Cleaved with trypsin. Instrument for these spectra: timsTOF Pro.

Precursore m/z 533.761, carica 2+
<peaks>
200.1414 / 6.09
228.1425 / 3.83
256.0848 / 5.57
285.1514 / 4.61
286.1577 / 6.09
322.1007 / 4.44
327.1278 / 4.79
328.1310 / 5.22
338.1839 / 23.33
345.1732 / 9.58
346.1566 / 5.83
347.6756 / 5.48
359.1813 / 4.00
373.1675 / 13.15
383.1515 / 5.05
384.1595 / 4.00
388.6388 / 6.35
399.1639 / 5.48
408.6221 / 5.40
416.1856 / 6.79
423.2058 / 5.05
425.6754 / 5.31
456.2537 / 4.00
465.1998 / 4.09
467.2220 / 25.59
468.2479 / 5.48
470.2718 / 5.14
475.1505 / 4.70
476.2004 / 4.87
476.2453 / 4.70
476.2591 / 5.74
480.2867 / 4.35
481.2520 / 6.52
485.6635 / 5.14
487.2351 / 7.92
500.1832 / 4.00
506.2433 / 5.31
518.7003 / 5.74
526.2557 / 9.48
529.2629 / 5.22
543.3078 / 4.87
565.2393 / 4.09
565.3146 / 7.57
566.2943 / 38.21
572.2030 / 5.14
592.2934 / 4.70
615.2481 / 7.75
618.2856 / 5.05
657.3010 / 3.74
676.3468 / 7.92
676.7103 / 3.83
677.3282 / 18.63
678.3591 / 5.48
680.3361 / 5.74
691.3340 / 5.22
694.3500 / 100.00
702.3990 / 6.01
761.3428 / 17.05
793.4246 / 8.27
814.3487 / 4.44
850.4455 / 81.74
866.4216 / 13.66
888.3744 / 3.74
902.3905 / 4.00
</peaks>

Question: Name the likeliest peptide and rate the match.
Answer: DTGVQVEYR
Conf.: 0.99

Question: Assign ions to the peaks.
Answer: [(338.1839, "y2"), (345.1732, "a4"), (347.6756, "y5++"), (373.1675, "b4"), (467.2220, "y3"), (476.2453, "y8++"), (566.2943, "y4"), (676.3468, "y5-H2O"), (677.3282, "y5-NH3"), (694.3500, "y5"), (793.4246, "y6"), (850.4455, "y7")]

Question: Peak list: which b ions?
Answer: b4.

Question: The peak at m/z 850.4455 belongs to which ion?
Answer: Ion: y7. m/z: 850.4455. Corresponds to the last 7 residues (GVQVEYR), charge 1+.

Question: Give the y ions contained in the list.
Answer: y2, y3, y4, y5, y6, y7 and y8.

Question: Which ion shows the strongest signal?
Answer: At m/z 694.3500 the ion is y5, which denotes the last 5 residues (QVEYR), charge 1+.